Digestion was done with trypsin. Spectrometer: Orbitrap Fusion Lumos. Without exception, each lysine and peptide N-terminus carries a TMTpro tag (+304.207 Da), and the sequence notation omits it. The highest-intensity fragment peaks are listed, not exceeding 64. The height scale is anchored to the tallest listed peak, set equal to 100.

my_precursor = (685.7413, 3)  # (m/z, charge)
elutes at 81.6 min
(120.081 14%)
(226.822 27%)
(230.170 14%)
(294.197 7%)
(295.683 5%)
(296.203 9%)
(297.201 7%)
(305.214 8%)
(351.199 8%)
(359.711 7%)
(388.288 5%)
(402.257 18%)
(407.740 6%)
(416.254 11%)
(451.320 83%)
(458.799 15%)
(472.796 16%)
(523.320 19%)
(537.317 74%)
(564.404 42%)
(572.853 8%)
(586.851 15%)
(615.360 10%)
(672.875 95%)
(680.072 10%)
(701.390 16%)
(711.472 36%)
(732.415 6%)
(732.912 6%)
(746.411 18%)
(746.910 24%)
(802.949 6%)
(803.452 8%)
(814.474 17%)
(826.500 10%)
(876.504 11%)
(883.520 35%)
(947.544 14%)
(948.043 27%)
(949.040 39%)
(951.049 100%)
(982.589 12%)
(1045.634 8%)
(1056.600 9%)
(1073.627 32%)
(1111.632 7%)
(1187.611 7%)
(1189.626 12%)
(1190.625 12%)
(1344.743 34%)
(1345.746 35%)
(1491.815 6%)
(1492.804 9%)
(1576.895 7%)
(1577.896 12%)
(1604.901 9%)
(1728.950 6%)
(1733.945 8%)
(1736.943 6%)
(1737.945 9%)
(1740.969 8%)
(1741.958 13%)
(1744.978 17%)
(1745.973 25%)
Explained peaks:
451.320	y1
564.404	y2
711.472	y3
826.500	y4
883.520	y5
982.589	y6
1111.632	y7
295.683	b2^2+
359.711	b3^2+
416.254	b4^2+
472.796	b5^2+
1073.627	b6
537.317	b6^2+
586.851	b7^2+
615.360	b8^2+
1344.743	b9
672.875	b9^2+
1491.815	b10
746.411	b10^2+
1604.901	b11
802.949	b11^2+
1576.895	y11-H2O
701.390	b3-NH3
351.199	b3-NH3^2+
814.474	b4-NH3
407.740	b4-NH3^2+
1056.600	b6-NH3
1045.634	a6
680.072	p-NH3^3+
120.081	immonium F
305.214	tag ion
746.910	b10^2+ M+1
803.452	b11^2+ M+1
1345.746	b9 M+1
1577.896	y11-H2O M+1
Peptide: REQLLEVGDFLK
Confidence in the match: very high, 99%
PTMs: only the fixed ones
Calculated monoisotopic mass: 2054.2021 Da
Order taken from the database: R1-E2